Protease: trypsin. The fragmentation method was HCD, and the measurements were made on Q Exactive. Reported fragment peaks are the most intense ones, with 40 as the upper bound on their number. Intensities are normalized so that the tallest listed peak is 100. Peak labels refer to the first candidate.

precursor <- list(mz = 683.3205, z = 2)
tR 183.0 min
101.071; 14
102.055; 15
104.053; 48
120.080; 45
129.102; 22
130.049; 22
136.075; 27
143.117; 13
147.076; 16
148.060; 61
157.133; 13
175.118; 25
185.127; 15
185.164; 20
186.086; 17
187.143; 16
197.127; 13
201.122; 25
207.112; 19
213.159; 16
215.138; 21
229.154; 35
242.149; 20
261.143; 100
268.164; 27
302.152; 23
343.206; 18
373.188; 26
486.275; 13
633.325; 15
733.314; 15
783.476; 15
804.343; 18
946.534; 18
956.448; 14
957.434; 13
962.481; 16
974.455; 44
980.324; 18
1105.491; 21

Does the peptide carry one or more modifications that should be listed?
Yes. To report: oxidation on M5.

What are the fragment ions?
mz,ion
102.055,imm E
104.053,imm M
130.049,y1-H2O
148.060,y1
157.133,internal IA-CO
185.127,internal IA
186.086,b2
242.149,internal GIA
261.143,y2
302.152,internal LGM
373.188,internal ALGM
633.325,y6
733.314,b7
804.343,b8
956.448,b10-H2O
957.434,b10-NH3
974.455,b10
1105.491,b11

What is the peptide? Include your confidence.
- ANETM[Oxidation]GIALGMIE, 99%

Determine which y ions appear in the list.
y1, y2 and y6.

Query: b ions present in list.
b2, b7, b8, b10 and b11.